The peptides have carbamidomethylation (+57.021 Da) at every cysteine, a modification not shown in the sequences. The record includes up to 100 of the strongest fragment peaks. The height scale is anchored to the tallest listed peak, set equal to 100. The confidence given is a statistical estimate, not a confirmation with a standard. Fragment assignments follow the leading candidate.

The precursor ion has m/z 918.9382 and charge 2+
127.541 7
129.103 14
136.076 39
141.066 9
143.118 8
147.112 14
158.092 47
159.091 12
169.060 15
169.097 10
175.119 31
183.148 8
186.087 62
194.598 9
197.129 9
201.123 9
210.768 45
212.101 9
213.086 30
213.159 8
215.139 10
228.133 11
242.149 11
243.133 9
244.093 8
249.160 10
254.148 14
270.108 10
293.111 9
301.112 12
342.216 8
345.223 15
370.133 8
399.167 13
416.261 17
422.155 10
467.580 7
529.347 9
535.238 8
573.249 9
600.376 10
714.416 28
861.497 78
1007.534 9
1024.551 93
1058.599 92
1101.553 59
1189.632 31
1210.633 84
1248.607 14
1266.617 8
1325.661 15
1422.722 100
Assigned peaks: y1 175.119 | y3 345.223 | y4 416.261 | y5 529.347 | y6 600.376 | y7 714.416 | y8 861.497 | y9 1024.551 | y10 1210.633 | y11 1325.661 | y12 1422.722 | b2 186.087 | b3 301.112 | y9-NH3 1007.534 | b2-NH3 169.060 | a2 158.092 | internal NP 212.101 | internal PD 213.086 | internal LAG 242.149 | internal PDW 399.167 | immonium Y 136.076 | immonium W 159.091
Match: NADNPDWYFNALAGLR (99%)
Modifications: none; Molecular formula: C83H117N23O25; Calculated mass: 1835.8591 Da; Precursor mass error: +1.5 ppm; Intensity explained: 60%; Backbone bonds with an ion: 13 of 15; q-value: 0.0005; Neutral mass: 1835.862 Da; Stretches of unproven order: N1-A2, G14-L15

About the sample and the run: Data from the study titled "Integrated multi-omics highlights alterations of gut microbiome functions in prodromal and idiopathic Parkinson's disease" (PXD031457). Sample details: organism: human gut metagenome; material: feces. The digestion used trypsin. Acquired on Q Exactive HF.